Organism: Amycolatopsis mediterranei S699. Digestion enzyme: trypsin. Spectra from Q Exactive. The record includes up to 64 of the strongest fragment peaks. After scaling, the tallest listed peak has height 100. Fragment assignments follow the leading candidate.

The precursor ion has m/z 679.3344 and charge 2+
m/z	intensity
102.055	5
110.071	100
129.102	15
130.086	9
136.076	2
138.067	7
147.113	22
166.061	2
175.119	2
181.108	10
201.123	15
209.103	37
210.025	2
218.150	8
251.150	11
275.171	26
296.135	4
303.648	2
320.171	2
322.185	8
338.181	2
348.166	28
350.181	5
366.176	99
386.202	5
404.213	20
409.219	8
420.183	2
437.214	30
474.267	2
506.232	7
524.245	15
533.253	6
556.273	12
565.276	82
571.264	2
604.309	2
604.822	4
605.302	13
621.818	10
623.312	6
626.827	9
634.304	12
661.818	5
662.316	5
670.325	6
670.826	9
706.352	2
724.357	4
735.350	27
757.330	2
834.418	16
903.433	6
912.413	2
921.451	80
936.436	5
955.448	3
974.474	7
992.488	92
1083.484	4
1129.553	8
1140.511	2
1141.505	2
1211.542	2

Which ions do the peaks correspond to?
147.113 -> y1 +K, 218.150 -> y2 +A, 275.171 -> y3 +G, 404.213 -> y4 +E, 533.253 -> y5 +E, 634.304 -> y6 +T, 735.350 -> y7 +T, 834.418 -> y8 +V, 921.451 -> y9 +S, 992.488 -> y10 +A, 1129.553 -> y11 +H, 565.276 -> y11(2+), 621.818 -> y12(2+) +L, 366.176 -> b3 +DLH, 437.214 -> b4 +A, 524.245 -> b5 +S, 623.312 -> b6 +V, 724.357 -> b7 +T, 1083.484 -> b10 +TEE, 1140.511 -> b11 +G, 1211.542 -> b12 +A, 129.102 -> y1-H2O, 130.086 -> y1-NH3, 386.202 -> y4-H2O, 903.433 -> y9-H2O, 974.474 -> y10-H2O, 556.273 -> y11-H2O(2+), 348.166 -> b3-H2O, 506.232 -> b5-H2O, 605.302 -> b6-H2O, 706.352 -> b7-H2O, 936.436 -> b9-H2O, 201.123 -> a2, 338.181 -> a3, 409.219 -> a4, 670.325 -> p-H2O(2+), 181.108 -> int. HA-CO, 209.103 -> int. HA, 251.150 -> int. LH, 296.135 -> int. HAS, 322.185 -> int. LHA, 102.055 -> immonium E, 110.071 -> immonium H, 670.826 -> p-H2O(2+) 13C, 1141.505 -> b11 13C

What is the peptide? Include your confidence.
DLHASVTTEEGAK
Match probability: 99%